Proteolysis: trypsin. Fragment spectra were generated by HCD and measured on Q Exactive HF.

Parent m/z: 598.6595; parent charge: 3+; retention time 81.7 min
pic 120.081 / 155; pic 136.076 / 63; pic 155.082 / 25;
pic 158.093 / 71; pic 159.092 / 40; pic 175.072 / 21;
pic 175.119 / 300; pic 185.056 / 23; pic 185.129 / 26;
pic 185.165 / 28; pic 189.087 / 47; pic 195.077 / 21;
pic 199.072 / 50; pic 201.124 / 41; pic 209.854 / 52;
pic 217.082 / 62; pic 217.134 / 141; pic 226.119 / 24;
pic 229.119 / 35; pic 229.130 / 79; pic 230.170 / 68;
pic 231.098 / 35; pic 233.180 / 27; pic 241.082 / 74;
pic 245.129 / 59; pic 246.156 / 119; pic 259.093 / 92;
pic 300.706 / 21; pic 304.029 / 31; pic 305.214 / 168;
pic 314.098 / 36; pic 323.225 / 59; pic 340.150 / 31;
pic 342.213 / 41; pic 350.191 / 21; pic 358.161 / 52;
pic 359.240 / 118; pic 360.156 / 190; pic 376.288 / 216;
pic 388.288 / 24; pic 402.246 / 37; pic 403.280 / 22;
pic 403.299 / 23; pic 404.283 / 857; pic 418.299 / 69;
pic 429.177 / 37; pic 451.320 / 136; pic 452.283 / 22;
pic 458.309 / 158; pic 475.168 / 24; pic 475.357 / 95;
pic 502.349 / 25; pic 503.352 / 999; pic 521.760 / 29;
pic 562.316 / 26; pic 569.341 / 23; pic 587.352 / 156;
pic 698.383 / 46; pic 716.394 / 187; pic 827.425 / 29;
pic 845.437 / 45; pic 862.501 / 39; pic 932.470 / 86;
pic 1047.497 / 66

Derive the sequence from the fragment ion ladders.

From precursor m/z 598.6595 and charge 3+, the neutral mass comes to 1792.957 Da.

Reading from the C-terminal end, the y series starts at water plus a proton (19.018):
y1 175.119: +156.101 = R
y2 246.156: +71.037 = A
y3 359.240: +113.084 = L/I
y4 458.309: +99.069 = V
y5 587.352: +129.043 = E
y6 716.394: +129.042 = E
y7 845.437: +129.043 = E
y8 932.470: +87.033 = S
y9 1047.497: +115.027 = D
MH+ exceeds the last y ion by 746.47, corresponding to unidentified residues

The b ladder begins at 1.007 (a proton) and is read from the N-terminus:
b1 404.283: +403.276 = V with the terminal +304.21
b2 503.352: +99.069 = V
b? 862.501: +359.149 = unidentified residues

Given the precursor mass, the b ion at 503.352 and the y ion at 1047.497 break bonds that are 244.12 apart: maybe F + P, or L/I + M; order not shown

These singly charged ions give only part of the sequence: (tmtpro)-VV[244.12]DSEEEVLAR. Read L as L or I.

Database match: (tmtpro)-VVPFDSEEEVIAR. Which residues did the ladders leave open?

The gap of 244.12 is PF, calculated 244.121.
Whole peptide: calculated 1792.953 Da, measured 1792.957.

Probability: 0.99
Peaks accounted for:
m/z 120.081: imm. F
m/z 158.093: y1-NH3
m/z 175.119: y1
m/z 185.129: internal IA
m/z 189.087: internal SE-CO
m/z 199.072: internal SE-H2O
m/z 201.124: internal EV-CO
m/z 217.082: internal SE
m/z 217.134: internal PF-CO
m/z 229.119: internal EV
m/z 229.130: y2-NH3
m/z 231.098: internal EE-CO
m/z 241.082: internal EE-H2O
m/z 245.129: internal PF
m/z 246.156: y2
m/z 259.093: internal EE
m/z 305.214: cleaved tag
m/z 340.150: internal EEV-H2O
m/z 342.213: y3-NH3
m/z 350.191: y6-NH3²⁺
m/z 358.161: internal EEV
m/z 359.240: y3
m/z 360.156: internal PFD
m/z 376.288: a1
m/z 404.283: b1
m/z 458.309: y4
m/z 475.168: internal SEEE
m/z 475.357: a2
m/z 503.352: b2
m/z 569.341: y5-H2O
m/z 587.352: y5
m/z 698.383: y6-H2O
m/z 716.394: y6
m/z 827.425: y7-H2O
m/z 845.437: y7
m/z 862.501: b5
m/z 932.470: y8
m/z 1047.497: y9